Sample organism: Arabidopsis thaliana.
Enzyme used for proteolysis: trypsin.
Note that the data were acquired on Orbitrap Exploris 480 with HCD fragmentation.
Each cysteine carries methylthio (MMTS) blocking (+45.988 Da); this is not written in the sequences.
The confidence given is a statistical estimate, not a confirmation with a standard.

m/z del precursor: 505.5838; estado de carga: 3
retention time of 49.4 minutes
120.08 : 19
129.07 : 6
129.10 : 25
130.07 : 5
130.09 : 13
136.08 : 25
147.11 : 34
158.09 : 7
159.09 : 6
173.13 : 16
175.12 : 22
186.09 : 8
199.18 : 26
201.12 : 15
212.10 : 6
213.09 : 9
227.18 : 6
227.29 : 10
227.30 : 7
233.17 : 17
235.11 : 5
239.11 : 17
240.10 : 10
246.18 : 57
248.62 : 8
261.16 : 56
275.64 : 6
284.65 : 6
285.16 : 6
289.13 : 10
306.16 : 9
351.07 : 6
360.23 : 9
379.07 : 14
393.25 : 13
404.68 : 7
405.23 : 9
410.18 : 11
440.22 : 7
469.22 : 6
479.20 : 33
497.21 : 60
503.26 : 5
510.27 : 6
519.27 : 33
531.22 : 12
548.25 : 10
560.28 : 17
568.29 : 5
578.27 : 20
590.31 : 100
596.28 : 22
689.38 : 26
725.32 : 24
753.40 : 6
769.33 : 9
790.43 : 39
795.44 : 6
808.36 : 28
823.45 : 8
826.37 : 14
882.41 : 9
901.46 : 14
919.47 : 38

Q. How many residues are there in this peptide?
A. Residues: 14.

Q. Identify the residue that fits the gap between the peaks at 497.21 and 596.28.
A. Observed 99.07, residue mass 99.07, matched to valine (V).

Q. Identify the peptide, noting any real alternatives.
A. HTGNSVETVANVMR - 0.99

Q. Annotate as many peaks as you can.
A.
- y(1)+, 175.12
- y(2)+, 306.16
- y(3)+, 405.23
- y(4)+, 519.27
- y(5)+, 590.31
- y(6)+, 689.38
- y(7)+, 790.43
- y(8)+, 919.47
- b(2)+, 239.11
- b(4)+, 410.18
- b(5)+, 497.21
- b(6)+, 596.28
- b(7)+, 725.32
- b(8)+, 826.37
- y(1)-NH3+, 158.09
- y(2)-NH3+, 289.13
- y(8)-H2O+, 901.46
- b(5)-H2O+, 479.20
- b(5)-H2O++, 240.10
- b(6)-H2O+, 578.27
- b(8)-H2O+, 808.36
- b(8)-H2O++, 404.68
- a(5)+, 469.22
- a(6)+, 568.29
- internal-TV-CO, 173.13
- internal-AN, 186.09
- internal-TV, 201.12
- internal-VAN, 285.16